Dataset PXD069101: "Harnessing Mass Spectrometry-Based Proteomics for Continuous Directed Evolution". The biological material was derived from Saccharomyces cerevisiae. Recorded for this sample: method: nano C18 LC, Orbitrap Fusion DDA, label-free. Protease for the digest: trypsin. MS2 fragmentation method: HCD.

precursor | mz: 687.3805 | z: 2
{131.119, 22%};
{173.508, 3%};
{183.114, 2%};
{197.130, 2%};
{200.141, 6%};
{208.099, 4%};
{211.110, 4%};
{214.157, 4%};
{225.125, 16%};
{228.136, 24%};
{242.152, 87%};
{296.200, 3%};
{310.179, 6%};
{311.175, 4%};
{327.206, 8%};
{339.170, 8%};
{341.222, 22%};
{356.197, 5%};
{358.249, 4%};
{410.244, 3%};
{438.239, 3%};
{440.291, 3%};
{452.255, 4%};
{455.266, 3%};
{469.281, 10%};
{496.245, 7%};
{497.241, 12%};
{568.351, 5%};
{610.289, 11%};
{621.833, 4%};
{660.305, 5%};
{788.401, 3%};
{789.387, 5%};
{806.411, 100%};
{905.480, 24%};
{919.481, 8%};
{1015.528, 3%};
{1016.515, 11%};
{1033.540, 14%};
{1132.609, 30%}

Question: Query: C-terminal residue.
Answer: K (lysine).

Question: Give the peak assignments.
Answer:
197.13  internal VP
200.14  internal QV-CO
214.16  a2
225.13  b2-NH3
228.14  internal QV
242.15  b2
296.20  internal VPV
310.18  y2
311.18  internal PVN
327.21  internal VQV
341.22  b3
356.20  internal QVQ
410.24  internal VPVN
452.26  b4-NH3
455.27  internal QVQV
469.28  b4
496.25  y4
497.24  internal PVNGE
568.35  b5
610.29  y5
621.83  y11-H2O^2
660.31  internal PVNGEY
788.40  y7-H2O
789.39  y7-NH3
806.41  y7
905.48  y8
1015.53  y9-H2O
1016.52  y9-NH3
1033.54  y9
1132.61  y10

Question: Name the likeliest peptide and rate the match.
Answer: LQVQVPVNGEYK 99%

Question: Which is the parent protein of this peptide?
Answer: ATP phosphoribosyltransferase (HIS1, P00498), residues 101 to 112.

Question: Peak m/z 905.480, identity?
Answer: The identity of the m/z 905.480 peak is y8: the last 8 residues (VPVNGEYK), charge 1+.

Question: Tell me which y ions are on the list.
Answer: y2, y4, y5, y7, y8, y9 and y10.